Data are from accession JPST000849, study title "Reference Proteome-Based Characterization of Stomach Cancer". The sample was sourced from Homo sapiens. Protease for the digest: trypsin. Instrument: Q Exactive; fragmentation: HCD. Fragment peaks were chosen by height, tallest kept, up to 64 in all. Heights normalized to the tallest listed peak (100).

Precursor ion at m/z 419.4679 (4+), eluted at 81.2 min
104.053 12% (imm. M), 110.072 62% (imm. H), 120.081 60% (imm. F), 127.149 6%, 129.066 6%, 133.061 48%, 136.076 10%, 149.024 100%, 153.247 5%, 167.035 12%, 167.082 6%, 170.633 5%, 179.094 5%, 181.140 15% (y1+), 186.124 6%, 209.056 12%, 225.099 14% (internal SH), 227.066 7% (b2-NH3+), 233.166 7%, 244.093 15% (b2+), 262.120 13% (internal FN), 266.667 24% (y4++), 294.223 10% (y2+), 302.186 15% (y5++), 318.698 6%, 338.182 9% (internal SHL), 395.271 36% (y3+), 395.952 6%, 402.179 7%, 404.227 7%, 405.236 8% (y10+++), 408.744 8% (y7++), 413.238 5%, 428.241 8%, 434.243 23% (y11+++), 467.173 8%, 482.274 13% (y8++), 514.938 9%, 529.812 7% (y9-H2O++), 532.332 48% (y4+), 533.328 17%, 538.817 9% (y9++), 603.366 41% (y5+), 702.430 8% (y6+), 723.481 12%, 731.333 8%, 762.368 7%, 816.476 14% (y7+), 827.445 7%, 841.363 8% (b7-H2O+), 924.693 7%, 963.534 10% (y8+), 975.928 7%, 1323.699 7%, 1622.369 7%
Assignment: DQMSHLFNVAHTLR(+6)
Match confidence: 0.99
Could also be: none
Elemental formula: C66[13C]6H113N23O21S | Monoisotopic mass: 1673.8403 Da | Explained intensity: 57% | Bond coverage: 12 of 13 | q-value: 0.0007 | Source protein: Multifunctional protein CAD (CAD, P27708) | Precursor neutral mass: 1673.842 Da | Order not shown by the fragments: D1-Q2